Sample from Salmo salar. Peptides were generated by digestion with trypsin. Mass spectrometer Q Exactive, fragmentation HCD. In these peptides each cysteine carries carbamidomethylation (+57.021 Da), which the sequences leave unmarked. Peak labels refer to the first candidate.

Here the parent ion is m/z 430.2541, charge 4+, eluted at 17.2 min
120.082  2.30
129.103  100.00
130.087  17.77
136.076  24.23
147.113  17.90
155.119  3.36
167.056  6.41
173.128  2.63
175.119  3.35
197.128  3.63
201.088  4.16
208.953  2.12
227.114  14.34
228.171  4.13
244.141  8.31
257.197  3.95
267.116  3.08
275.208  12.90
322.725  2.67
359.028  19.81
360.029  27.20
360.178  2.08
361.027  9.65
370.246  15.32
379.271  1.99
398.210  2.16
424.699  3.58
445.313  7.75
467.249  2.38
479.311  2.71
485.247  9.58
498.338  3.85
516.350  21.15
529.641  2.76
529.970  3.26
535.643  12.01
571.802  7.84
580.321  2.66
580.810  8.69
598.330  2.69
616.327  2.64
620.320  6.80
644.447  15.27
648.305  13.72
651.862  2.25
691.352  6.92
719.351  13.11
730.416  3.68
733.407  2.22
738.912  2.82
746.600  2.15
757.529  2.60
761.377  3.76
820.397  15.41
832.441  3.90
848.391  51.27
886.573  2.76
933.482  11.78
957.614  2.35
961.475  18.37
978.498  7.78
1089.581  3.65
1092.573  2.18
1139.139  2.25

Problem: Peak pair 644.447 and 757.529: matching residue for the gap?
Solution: They sit 113.082 apart, and that matches leucine or isoleucine (L/I) (residue mass 113.084).

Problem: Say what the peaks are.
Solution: {"129.103": "y1-H2O+", "130.087": "y1-NH3+", "136.076": "imm Y", "147.113": "y1+", "173.128": "a2+", "257.197": "y2-H2O+", "275.208": "y2+", "322.725": "y6++", "370.246": "internal KAAV", "379.271": "y7++", "445.313": "y4+", "479.311": "y9++", "516.350": "y5+", "535.643": "y15+++", "580.321": "b6-H2O+", "598.330": "b6+", "644.447": "y6+", "757.529": "y7+", "832.441": "b8+", "886.573": "y8+", "933.482": "a9+", "957.614": "y9+", "961.475": "b9+"}

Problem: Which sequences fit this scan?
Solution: LSRPGSYAEIKAAVKK
Certainty: near certain, 99%

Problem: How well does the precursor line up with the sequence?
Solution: Calculated m/z 430.2544 implies an error of -0.8 ppm.

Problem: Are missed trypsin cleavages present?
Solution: No cut occurred after K11 and K15, so the count is 2.